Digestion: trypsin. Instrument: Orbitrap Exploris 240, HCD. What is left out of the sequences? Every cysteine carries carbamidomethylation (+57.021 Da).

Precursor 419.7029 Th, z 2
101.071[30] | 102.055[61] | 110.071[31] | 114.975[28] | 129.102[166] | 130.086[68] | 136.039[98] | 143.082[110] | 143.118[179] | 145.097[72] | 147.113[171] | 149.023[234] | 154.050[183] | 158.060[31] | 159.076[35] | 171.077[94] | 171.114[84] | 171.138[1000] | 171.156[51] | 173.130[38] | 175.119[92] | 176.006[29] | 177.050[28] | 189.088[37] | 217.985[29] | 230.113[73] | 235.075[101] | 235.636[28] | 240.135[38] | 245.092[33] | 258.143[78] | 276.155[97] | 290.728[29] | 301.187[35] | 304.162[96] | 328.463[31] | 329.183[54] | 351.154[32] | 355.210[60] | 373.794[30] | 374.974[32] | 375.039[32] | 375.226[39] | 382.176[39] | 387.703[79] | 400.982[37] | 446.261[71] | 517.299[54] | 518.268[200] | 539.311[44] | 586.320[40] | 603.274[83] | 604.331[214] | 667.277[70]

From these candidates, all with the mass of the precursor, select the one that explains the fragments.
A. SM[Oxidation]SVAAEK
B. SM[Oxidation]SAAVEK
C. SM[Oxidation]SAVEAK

It is B, SM[Oxidation]SAAVEK.

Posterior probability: 99%
Fragment assignments: 102.055 (imm E), 129.102 (y1-H2O), 130.086 (y1-NH3), 147.113 (y1), 171.077 (b2-CH4SO), 235.075 (b2), 258.143 (y2-H2O), 276.155 (y2), 375.226 (y3), 387.703 (prec-CH4SO^2), 446.261 (y4), 517.299 (y5), 586.320 (y6-H2O), 604.331 (y6)